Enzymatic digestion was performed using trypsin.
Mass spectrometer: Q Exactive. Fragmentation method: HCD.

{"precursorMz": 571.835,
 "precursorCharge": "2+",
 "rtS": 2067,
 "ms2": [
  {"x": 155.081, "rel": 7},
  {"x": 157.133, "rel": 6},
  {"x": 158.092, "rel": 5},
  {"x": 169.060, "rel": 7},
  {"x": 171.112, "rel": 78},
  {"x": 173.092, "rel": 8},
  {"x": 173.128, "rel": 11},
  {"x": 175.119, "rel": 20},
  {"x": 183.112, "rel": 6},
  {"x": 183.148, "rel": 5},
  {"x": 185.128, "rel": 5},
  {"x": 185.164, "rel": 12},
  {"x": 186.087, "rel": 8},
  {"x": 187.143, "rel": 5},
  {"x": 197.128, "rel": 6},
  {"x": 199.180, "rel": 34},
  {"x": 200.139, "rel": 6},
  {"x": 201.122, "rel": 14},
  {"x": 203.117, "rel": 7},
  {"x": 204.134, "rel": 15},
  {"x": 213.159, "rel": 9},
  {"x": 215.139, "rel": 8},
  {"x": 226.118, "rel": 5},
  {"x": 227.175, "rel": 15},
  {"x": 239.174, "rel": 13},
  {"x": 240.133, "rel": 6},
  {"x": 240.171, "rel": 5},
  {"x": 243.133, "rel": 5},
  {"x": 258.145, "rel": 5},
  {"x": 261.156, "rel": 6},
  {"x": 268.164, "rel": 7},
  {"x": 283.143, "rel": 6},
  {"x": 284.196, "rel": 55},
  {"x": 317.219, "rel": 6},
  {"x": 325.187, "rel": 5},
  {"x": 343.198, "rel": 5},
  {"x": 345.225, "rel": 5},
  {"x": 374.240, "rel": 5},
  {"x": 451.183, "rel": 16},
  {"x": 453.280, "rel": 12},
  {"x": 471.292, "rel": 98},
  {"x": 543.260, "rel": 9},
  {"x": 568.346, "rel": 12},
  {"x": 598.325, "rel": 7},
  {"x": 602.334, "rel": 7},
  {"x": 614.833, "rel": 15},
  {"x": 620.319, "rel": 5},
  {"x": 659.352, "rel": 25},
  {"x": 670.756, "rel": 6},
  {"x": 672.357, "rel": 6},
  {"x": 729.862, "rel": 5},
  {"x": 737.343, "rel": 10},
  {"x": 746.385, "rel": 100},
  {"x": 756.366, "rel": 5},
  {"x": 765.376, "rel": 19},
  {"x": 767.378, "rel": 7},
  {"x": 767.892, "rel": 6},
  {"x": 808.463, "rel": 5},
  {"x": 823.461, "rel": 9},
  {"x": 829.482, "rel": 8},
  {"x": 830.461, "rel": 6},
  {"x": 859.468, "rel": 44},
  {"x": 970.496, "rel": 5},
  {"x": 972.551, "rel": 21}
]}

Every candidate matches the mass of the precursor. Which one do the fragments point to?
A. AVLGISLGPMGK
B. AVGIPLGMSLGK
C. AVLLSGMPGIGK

C, which is AVLLSGMPGIGK. Ion matches (b and y): 6 for A, 4 for B and 11 for C.

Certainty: 99%
Peak identities:
155.08 → int. PG
171.11 → b2
173.13 → int. LS-28
183.11 → int. LS-18
185.16 → int. VL-28
199.18 → int. LL-28
201.12 → int. LS
204.13 → y2
213.16 → int. VL
227.18 → int. LL
240.13 → int. LSG-18
258.15 → int. LSG
268.16 → int. PGI
284.20 → b3
317.22 → y3
325.19 → int. PGIG
374.24 → y4
471.29 → y5
602.33 → y6
659.35 → y7
746.39 → y8
859.47 → y9
972.55 → y10